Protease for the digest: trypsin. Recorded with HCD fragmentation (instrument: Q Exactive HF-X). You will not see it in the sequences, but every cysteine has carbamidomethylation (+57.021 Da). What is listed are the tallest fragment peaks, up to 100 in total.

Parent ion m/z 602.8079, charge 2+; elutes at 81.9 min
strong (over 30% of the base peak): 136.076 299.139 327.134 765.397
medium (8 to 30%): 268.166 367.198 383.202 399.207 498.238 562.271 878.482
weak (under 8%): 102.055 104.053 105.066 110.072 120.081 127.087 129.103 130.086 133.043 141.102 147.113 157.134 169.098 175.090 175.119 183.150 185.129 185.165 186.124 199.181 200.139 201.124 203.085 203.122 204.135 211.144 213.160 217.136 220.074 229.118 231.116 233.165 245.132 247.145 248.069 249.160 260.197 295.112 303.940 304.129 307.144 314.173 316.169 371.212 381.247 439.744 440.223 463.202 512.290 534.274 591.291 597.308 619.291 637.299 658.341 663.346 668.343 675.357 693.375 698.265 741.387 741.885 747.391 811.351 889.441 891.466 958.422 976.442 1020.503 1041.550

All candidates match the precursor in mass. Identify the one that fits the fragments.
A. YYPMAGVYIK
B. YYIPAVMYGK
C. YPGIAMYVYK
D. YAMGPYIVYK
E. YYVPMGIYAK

Answer: B, YYIPAVMYGK. Matched ions (b and y): 6 for A, 13 for B, 2 for C, 2 for D and 5 for E.

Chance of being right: 0.99
Interpreted peaks: 147.113 [y(1)], 204.135 [y(2)], 367.198 [y(3)], 498.238 [y(4)], 597.308 [y(5)], 668.343 [y(6)], 765.397 [y(7)], 383.202 [y(7)²⁺], 878.482 [y(8)], 439.744 [y(8)²⁺], 1041.550 [y(9)], 327.134 [b(2)], 440.223 [b(3)], 129.103 [y(1)-H2O], 130.086 [y(1)-NH3], 186.124 [y(2)-H2O], 299.139 [a(2)], 141.102 [internal-PA-CO], 169.098 [internal-PA], 183.150 [internal-IP-CO], 203.122 [internal-VM-CO], 211.144 [internal-IP], 231.116 [internal-VM], 268.166 [internal-PAV], 295.112 [internal-MY], 381.247 [internal-IPAV], 399.207 [internal-PAVM], 562.271 [internal-PAVMY], 619.291 [internal-PAVMYG], 104.053 [imm. M], 136.076 [imm. Y]